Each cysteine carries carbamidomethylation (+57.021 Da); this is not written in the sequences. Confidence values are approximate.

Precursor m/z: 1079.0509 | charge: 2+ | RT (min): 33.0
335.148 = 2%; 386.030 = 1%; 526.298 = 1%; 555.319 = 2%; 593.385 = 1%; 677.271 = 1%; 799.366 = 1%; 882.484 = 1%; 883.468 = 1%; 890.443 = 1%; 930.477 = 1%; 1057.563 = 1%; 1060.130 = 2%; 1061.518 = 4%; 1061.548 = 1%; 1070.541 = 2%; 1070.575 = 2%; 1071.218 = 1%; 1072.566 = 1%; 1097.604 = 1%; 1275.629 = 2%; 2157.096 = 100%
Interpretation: TPDKLQQATLPIVSNTDCR (confidence 60%); or another sequence or form (confidence 40%)
Labelled peaks: y2+ (335.15) | y9+ (1061.52) | y11+ (1275.63) | b5+ (555.32) | b8+ (882.48) | precursor-NH3++ (1070.54)

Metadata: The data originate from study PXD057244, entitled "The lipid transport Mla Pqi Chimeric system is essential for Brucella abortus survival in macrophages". The sample analysed here came from Brucella abortus. Recorded for this sample: material: cell lysate; extract: Strep-tag affinity pull-down of MpcA (MagStrep XT beads). The peptides result from digestion with trypsin. Tandem mass spectra were obtained on timsTOF Pro.